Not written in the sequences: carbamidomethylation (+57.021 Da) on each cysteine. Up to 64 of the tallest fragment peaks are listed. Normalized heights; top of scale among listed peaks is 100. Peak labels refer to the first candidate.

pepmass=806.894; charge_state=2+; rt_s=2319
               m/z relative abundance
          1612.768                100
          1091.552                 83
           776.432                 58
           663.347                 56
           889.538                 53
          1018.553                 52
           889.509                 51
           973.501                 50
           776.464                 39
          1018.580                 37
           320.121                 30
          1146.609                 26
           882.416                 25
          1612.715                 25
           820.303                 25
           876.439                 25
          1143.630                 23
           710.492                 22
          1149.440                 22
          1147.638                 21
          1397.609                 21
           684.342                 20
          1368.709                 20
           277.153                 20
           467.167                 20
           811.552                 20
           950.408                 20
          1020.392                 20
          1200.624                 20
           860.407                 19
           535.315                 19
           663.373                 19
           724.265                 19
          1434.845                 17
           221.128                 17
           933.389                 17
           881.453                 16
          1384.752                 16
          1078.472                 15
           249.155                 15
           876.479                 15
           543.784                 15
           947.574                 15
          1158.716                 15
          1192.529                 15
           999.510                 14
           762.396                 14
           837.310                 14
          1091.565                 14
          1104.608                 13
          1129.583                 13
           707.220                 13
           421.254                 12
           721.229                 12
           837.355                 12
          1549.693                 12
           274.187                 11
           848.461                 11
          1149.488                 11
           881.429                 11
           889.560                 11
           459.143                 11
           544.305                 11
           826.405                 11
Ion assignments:
1612.768 p
776.432 y6
663.347 y5
889.538 y7
1018.580 y8
320.121 b3
1146.609 y9
820.303 b7-NH3
467.167 b4
724.265 b6
933.389 b8-NH3
1078.472 b9
1192.529 b10
1129.583 y9-NH3
707.220 b6-NH3
421.254 y3
837.355 b7
274.187 y2
Best candidate: FGDM[+15.9949]QEIIQNFVR (confident)
Calculated monoisotopic mass: 1611.7715 Da | Intensity explained: 35% | Observed mass: 1611.773 Da

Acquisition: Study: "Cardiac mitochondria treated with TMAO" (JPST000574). Species of origin: Mus musculus. Conditions of this sample: run type: fraction series; material: cardiac mitochondria; extract: SDS-PAGE in-gel tryptic digest. Cleaved with trypsin. Acquired on TripleTOF 5600.